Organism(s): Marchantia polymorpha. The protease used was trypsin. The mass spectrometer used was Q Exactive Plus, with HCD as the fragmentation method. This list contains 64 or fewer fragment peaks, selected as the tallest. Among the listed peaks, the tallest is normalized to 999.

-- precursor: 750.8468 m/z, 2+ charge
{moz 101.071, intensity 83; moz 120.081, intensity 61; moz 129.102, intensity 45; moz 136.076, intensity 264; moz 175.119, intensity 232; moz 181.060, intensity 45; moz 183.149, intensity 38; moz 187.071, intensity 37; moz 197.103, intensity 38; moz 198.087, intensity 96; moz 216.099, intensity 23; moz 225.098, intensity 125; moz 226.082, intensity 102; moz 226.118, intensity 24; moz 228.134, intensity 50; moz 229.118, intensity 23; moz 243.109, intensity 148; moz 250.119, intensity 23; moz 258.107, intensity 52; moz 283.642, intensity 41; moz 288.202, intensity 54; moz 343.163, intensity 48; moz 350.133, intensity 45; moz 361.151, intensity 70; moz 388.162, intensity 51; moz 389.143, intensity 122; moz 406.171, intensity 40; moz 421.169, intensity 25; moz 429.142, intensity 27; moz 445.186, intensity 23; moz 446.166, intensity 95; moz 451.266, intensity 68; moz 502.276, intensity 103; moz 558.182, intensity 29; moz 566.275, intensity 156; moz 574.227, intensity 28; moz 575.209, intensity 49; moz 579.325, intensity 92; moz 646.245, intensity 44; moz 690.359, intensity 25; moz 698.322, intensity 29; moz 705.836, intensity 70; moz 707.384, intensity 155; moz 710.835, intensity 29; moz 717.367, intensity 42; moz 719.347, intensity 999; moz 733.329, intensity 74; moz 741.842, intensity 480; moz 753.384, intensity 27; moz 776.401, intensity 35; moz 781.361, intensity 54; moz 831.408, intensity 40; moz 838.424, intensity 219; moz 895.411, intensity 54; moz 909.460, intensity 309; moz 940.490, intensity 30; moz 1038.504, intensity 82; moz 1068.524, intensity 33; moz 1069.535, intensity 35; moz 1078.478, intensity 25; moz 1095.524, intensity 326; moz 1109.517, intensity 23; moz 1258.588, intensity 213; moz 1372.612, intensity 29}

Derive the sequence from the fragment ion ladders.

For precursor m/z 750.8468 and charge 2+: neutral mass 1499.679 Da.

Beginning at water plus a proton (19.018), read the y ions from the C-terminus:
y1 175.119: +156.101 = R
y2 288.202: +113.083 = L/I
y3 451.266: +163.064 = Y
y4 579.325: +128.059 = Q
y5 707.384: +128.059 = Q
y6 838.424: +131.040 = M
y7 909.460: +71.036 = A
y8 1038.504: +129.044 = E
y9 1095.524: +57.020 = G
y10 1258.588: +163.064 = Y
Step from the final y ion to the whole peptide (MH+): 242.10 = a gap (could be N + Q, in either order)

Reading from the N-terminal end, the b series starts at a proton (1.007):
b2 243.109: +242.102 = a gap (could be N + Q, in either order)
b3 406.171: +163.062 = Y

Partial sequence: (242.102 Da)YGEAMQQYLR. Mass does not tell L from I, so L stands for either.

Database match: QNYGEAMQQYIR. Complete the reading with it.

The gap of 242.102 is QN, calculated 242.102.
Its calculated mass is 1499.683 Da, and the precursor gives 1499.679.

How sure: 99%
Labelled peaks:
m/z 101.071: a1
m/z 136.076: imm(Y)
m/z 175.119: y1
m/z 187.071: int(GE)
m/z 225.098: b2-H2O
m/z 226.082: b2-NH3
m/z 243.109: b2
m/z 258.107: int(GEA)
m/z 288.202: y2
m/z 350.133: int(YGE)
m/z 388.162: b3-H2O
m/z 389.143: b3-NH3
m/z 406.171: b3
m/z 421.169: int(YGEA)
m/z 445.186: b4-H2O
m/z 446.166: b4-NH3
m/z 451.266: y3
m/z 574.227: b5-H2O
m/z 575.209: b5-NH3
m/z 579.325: y4
m/z 646.245: b6-NH3
m/z 690.359: y5-NH3
m/z 707.384: y5
m/z 741.842: prec-H2O(2+)
m/z 838.424: y6
m/z 909.460: y7
m/z 1038.504: y8
m/z 1095.524: y9
m/z 1258.588: y10